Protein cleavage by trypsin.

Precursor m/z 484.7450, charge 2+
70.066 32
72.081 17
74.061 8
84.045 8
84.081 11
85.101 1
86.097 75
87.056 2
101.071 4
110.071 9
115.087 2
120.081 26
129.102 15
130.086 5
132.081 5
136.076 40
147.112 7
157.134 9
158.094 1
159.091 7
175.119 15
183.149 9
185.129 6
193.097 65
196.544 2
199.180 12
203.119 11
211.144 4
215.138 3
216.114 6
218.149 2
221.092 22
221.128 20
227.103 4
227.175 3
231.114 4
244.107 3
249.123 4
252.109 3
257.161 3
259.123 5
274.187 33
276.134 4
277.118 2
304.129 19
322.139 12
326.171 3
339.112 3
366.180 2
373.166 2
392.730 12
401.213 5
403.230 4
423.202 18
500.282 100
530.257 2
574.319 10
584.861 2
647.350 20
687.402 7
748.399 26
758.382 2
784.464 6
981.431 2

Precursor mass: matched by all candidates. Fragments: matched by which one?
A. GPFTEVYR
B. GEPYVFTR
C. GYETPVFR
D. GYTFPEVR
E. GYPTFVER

D, GYTFPEVR.

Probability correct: 0.99
Fragment annotation:
| m/z | ion |
|---|---|
| 175.119 | y1 |
| 274.187 | y2 |
| 403.230 | y3 |
| 500.282 | y4 |
| 647.350 | y5 |
| 748.399 | y6 |
| 221.092 | b2 |
| 322.139 | b3 |
| 158.094 | y1-NH3 |
| 257.161 | y2-NH3 |
| 304.129 | b3-H2O |
| 193.097 | a2 |
| 221.128 | TF-CO internal |
| 227.103 | PE internal |
| 231.114 | TF-H2O internal |
| 249.123 | TF internal |
| 326.171 | PEV internal |
| 70.066 | Imm-P |
| 72.081 | Imm-V |
| 74.061 | Imm-T |
| 84.045 | Imm-E-H2O |
| 120.081 | Imm-F |
| 136.076 | Imm-Y |